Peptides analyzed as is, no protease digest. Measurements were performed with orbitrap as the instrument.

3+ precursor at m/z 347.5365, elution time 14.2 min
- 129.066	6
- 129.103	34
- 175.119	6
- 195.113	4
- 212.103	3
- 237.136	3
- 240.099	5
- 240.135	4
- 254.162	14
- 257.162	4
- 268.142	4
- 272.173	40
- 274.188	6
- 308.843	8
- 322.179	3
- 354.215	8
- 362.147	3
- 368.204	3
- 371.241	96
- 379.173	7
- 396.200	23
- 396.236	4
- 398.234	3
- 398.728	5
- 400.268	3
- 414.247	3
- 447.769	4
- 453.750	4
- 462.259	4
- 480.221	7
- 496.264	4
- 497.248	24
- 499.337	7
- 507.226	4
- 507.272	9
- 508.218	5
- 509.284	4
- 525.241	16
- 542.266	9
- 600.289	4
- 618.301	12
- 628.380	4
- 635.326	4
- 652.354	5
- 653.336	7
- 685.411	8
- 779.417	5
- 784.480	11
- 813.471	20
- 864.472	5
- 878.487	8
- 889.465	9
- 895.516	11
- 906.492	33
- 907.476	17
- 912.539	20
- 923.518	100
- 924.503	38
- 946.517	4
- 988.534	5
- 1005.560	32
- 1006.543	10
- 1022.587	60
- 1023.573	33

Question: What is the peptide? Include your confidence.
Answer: QQREKPRV (prob. 99%)

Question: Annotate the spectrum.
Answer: b2-NH3 = 240.099 | internal PR = 254.162 | y2-NH3 = 257.162 | y2 = 274.188 | y3-NH3 = 354.215 | y3 = 371.241 | b3-NH3 = 396.200 | internal REK-H2O = 396.236 | internal REK = 414.247 | y7-H2O++ = 447.769 | b7-NH3++ = 453.750 | b7++ = 462.259 | y4 = 499.337 | b4-NH3 = 525.241 | b4 = 542.266 | y5 = 628.380 | b5-H2O = 652.354 | b5-NH3 = 653.336 | y6 = 784.480 | y7-NH3 = 895.516 | b7-NH3 = 906.492 | y7 = 912.539 | b7 = 923.518

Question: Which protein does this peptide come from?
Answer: Zyxin (ZYX, Q15942), residues 318 to 325.

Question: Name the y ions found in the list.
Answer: y2, y3, y4, y5, y6 and y7.

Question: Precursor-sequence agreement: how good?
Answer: Error -1.0 ppm vs. calculated m/z 347.5368.